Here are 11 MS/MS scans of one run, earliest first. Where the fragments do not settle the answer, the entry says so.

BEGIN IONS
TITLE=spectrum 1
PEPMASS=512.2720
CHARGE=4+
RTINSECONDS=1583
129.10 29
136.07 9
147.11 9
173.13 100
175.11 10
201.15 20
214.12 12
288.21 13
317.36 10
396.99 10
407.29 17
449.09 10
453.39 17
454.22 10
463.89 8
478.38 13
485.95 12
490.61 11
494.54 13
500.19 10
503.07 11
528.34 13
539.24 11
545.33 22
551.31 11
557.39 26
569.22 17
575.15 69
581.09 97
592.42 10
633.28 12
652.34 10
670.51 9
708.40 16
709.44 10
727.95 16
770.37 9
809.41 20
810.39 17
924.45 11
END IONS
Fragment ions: no ion series assigned
Shortlist: unidentified

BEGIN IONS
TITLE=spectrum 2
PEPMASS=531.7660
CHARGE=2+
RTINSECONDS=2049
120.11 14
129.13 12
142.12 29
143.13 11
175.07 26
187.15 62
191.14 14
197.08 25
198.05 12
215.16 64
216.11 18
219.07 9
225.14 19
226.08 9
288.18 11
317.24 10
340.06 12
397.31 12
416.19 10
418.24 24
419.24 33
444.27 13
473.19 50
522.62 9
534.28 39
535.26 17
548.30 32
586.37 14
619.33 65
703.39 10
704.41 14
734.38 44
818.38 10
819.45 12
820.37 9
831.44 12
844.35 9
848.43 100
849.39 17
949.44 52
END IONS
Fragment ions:
175.07	y1
187.15	a2
197.08	b2-18
215.16	b2
288.18	y2
419.24	y3
444.27	b4
522.62	precursor-18^2
548.30	y4
619.33	y5
734.38	y6
848.43	y7
849.39	y7 iso1
949.44	y8
Shortlist:
1. ITNDAEMLR (high)
Residues the ladder does not order: none

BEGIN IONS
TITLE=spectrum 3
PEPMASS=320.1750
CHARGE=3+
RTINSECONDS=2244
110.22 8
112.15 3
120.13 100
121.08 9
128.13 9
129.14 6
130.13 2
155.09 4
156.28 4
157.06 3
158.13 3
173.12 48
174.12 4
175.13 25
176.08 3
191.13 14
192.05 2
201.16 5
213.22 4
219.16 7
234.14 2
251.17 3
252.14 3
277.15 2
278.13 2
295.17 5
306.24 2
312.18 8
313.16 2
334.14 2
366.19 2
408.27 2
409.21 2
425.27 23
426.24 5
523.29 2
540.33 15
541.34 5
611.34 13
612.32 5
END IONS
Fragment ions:
110.22	Imm-H
120.13	Imm-F
158.13	y1-17
173.12	a2
175.13	y1
201.16	b2
295.17	y2-17
312.18	y2
425.27	y3
426.24	y3 iso1
523.29	y4-17
540.33	y4
541.34	y4 iso1
611.34	y5
612.32	y5 iso1
Shortlist:
1. TVFADLHR (fairly high)
Residues the ladder does not order: T1-V2

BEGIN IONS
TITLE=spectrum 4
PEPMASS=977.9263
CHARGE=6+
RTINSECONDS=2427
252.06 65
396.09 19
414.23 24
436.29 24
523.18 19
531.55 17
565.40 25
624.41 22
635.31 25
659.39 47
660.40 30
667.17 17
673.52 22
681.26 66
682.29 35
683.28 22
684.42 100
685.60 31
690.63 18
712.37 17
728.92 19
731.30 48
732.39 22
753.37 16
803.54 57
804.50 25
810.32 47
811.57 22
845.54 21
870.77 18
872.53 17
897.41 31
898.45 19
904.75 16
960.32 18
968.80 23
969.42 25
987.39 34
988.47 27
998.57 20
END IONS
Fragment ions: no ion series assigned
Shortlist: not identified

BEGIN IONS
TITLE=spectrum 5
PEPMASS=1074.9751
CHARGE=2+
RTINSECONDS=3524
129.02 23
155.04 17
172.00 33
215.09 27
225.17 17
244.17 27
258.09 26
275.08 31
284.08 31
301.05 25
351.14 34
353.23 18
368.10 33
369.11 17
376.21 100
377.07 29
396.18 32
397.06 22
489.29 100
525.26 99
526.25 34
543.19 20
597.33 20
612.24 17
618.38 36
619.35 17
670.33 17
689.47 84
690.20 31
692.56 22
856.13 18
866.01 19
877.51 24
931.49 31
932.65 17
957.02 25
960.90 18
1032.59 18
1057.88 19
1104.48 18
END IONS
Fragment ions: no ion series assigned
Shortlist: not identified

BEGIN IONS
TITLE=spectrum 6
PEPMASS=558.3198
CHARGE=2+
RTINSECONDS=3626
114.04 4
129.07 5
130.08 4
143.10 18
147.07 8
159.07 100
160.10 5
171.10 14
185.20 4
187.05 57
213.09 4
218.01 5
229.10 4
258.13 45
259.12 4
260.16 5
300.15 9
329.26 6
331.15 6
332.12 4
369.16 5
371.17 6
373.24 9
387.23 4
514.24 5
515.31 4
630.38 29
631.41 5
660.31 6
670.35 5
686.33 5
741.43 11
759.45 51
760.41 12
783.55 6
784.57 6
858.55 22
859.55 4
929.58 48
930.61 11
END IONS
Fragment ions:
129.07	y1-18
147.07	y1
159.07	a2
187.05	b2
258.13	b3
260.16	y2
329.26	a4
371.17	y7-18^2
373.24	y3
630.38	y6
631.41	y6 iso1
741.43	y7-18
759.45	y7
760.41	y7 iso1
858.55	y8
859.55	y8 iso1
929.58	y9
930.61	y9 iso1
Shortlist:
1. SVAVEAGELLK (high)
Residues the ladder does not order: S1-V2, A6-E8

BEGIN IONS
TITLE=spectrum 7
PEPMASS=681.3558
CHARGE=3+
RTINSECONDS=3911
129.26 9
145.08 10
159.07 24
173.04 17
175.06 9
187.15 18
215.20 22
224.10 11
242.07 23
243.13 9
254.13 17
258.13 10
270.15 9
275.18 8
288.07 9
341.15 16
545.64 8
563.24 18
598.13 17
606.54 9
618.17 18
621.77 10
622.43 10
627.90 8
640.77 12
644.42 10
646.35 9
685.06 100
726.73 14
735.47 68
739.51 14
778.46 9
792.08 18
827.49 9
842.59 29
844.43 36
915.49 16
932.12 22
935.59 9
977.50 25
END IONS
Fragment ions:
145.08	a2
173.04	b2
242.07	b3-18
258.13	y2-17
275.18	y2
341.15	b4-18
646.35	a7
685.06	y12^2
735.47	y13^2
778.46	y7
792.08	y14^2
842.59	y15^2
915.49	y8
935.59	y17^2
Shortlist:
1. ATSVTITPENLHEFAGVQK (high)
Residues the ladder does not order: A1-T2, S3-V4, P8-L11, E13-V17, Q18-K19

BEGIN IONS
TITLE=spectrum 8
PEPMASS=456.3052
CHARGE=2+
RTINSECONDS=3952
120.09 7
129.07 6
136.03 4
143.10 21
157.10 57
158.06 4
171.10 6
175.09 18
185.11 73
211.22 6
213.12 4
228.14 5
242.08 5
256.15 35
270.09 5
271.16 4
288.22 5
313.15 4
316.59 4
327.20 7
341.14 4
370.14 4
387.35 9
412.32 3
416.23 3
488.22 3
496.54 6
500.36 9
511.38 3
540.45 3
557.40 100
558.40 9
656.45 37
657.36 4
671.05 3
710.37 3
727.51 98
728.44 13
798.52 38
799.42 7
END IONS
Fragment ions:
157.10	a2
175.09	y1
185.11	b2
228.14	a3
256.15	b3
288.22	y2
656.45	y6
657.36	y6 iso1
710.37	y7-17
727.51	y7
728.44	y7 iso1
Shortlist:
1. AIALALAIR (medium)

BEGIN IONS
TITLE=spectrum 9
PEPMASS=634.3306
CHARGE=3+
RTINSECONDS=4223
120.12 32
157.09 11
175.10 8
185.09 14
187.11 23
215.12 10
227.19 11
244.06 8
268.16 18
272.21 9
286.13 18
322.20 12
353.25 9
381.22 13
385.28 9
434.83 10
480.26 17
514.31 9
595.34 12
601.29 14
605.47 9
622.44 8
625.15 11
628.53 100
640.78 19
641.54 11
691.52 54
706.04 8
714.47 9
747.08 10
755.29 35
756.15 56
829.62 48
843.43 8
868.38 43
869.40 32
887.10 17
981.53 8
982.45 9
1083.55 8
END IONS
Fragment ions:
120.12	Imm-F
157.09	y1-18
175.10	y1
227.19	b2-17
244.06	b2
272.21	y2
385.28	y3
514.31	y4
601.29	y5
605.47	y10^2
628.53	precursor-18^3
640.78	y11^2
691.52	y12^2
714.47	y6
747.08	y13-18^2
756.15	y13^2
829.62	y14^2
843.43	y7
887.10	y15^2
Shortlist:
1. QDFETARPLELSEIPR (high)
Residues the ladder does not order: R7-L9

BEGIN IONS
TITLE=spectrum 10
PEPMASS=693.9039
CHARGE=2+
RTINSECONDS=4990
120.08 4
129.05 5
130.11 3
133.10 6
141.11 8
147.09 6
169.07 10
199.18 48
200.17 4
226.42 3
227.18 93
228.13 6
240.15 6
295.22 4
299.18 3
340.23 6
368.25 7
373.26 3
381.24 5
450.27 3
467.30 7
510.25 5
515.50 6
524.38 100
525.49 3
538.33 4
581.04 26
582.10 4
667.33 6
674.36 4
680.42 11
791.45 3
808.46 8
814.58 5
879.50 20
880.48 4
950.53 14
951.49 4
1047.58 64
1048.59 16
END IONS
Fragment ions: no ion series assigned
Shortlist: no reliable match

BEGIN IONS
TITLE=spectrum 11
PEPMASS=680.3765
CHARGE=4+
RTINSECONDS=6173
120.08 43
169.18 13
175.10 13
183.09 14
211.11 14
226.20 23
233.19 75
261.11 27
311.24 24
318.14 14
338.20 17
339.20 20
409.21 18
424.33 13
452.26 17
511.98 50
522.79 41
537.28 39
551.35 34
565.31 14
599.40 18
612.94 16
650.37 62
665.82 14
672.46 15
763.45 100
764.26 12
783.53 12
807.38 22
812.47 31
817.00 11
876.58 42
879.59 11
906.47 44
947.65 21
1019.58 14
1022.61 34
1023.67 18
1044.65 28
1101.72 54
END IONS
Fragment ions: no ion series assigned
Shortlist: no reliable match

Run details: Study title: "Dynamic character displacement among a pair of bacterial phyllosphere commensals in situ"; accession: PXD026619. Species listed for the study: Rhizobium sp. Leaf68 and Sphingomonas sp. Leaf257. Protease for the digest: trypsin. Mass spectrometer: Orbitrap Fusion. Fragmentation method: HCD. The fragment scans are low resolution (about ±0.5 m/z).